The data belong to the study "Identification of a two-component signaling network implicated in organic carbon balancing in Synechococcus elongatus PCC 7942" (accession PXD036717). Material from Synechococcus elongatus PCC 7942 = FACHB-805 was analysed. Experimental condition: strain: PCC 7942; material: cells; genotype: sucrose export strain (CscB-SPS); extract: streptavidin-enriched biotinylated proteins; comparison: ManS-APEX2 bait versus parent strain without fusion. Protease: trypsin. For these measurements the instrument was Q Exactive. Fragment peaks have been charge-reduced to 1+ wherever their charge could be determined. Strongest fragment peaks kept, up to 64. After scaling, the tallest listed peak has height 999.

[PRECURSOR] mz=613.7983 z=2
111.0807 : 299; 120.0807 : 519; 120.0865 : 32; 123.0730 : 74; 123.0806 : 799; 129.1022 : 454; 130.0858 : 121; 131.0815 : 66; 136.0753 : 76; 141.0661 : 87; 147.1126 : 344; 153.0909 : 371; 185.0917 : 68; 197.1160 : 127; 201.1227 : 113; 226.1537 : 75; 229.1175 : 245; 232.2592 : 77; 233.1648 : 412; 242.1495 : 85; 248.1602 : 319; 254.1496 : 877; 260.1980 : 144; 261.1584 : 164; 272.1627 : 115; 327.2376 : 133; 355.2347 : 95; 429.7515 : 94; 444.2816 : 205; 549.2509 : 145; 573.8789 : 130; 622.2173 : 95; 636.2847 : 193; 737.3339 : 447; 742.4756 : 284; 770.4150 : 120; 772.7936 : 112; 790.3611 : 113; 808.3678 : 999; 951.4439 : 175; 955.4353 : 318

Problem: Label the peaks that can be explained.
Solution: immonium F = 120.0807; y1-H2O = 129.1022; y1-NH3 = 130.0858; a2 = 131.0815; b2-H2O = 141.0661; y1 = 147.1126; int. LF-CO = 233.1648; y2 = 248.1602; b3-H2O = 254.1496; int. LF = 261.1584; b3 = 272.1627; y5 = 549.2509; y6 = 636.2847; y7 = 737.3339; y8-H2O = 790.3611; y8 = 808.3678; y9 = 955.4353

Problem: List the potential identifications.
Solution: GTLFATSGDETK, 0.99

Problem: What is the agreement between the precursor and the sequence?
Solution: Calculated m/z 613.7986 implies an error of -0.5 ppm.

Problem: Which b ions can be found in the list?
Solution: b3.

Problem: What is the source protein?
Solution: Beta sliding clamp (dnaN, P52023), residues 142 to 153 (not unique: other genes encoding it, 1).

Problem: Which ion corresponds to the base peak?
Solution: The peak at m/z 808.3678 belongs to y8, i.e. the last 8 residues (ATSGDETK), charge 1+.